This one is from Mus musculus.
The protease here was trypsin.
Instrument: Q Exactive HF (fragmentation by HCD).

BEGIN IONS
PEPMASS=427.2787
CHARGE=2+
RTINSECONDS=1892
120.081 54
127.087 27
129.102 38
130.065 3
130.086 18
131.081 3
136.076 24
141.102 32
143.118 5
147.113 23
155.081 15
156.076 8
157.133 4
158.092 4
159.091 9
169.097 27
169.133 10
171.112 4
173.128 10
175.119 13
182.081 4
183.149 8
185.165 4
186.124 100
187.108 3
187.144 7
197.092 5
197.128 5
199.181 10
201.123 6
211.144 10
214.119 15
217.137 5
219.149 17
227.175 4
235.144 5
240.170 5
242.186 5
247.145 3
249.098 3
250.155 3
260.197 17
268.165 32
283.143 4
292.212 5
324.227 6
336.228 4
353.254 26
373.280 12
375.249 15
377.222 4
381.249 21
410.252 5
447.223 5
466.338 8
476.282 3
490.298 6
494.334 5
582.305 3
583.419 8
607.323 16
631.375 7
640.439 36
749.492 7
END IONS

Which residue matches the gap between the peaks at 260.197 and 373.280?
Here the gap is 113.083, a match for leucine or isoleucine (L/I) with its residue mass of 113.084.

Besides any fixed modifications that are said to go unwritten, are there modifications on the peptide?
Nope.

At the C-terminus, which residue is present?
K, lysine.

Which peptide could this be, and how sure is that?
NVGPLIIK, firm, 98%

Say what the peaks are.
147.113 = y1 | 260.197 = y2 | 373.280 = y3 | 583.419 = y5 | 292.212 = y5++ | 640.439 = y6 | 214.119 = b2 | 129.102 = y1-H2O | 130.086 = y1-NH3 | 242.186 = y2-H2O | 197.092 = b2-NH3 | 186.124 = a2 | 268.165 = int GPL | 324.227 = int PLI | 381.249 = int GPLI

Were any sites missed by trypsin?
None were missed.